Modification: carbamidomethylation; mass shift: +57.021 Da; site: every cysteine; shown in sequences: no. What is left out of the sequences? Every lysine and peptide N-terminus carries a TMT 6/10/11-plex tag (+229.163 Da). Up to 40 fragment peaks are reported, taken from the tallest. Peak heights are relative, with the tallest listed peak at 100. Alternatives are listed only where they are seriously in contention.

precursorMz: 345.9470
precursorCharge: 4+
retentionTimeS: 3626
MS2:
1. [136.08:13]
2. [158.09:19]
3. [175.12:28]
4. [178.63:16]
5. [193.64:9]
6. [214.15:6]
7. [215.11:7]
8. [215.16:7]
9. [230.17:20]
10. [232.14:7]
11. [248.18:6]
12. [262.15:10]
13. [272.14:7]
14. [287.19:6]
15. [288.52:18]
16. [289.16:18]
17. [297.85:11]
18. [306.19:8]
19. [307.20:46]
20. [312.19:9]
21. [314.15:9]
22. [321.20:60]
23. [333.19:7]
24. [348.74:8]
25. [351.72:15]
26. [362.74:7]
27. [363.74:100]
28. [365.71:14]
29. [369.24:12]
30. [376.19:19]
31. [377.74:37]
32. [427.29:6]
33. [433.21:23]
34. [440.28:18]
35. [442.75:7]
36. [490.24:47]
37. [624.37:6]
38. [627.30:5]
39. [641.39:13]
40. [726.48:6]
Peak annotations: 175.12: y1 +R; 232.14: y2 +G; 289.16: y3 +G; 376.19: y4 +S; 433.21: y5 +G; 490.24: y6 +G; 627.30: y7 +H; 314.15: y7^2; 193.64: b1^2 +R; 641.39: b4 +APS; 321.20: b4^2; 377.74: b5^2 +I; 297.85: b6^3 +H; 158.09: y1-NH3; 215.11: y2-NH3; 272.14: y3-NH3; 440.28: b2-NH3; 624.37: b4-NH3; 312.19: b4-H2O^2; 230.17: tag ion
Likeliest peptide: RAPSIHGGSGGR 0.99
Elemental formula: C54[13C]4H98N21[15N]O17 | Share of listed intensity explained: 54% | Backbone bonds with an ion: 9 of 11 | Source protein: Keratin, type I cytoskeletal 19 (KRT19, P08727) | Taxon: Homo sapiens | Measured neutral mass: 1379.759 Da

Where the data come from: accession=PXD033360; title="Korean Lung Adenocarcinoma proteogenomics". The sample comes from Homo sapiens. Conditions of this sample: material: lung tissue; clinical group: never-smoker lung adenocarcinoma without EGFR or ALK alteration; extract: tryptic peptides, high-pH reversed-phase fraction, global proteome; fraction: 12. Proteins were cut into peptides with trypsin. Acquisition: HCD on Q Exactive.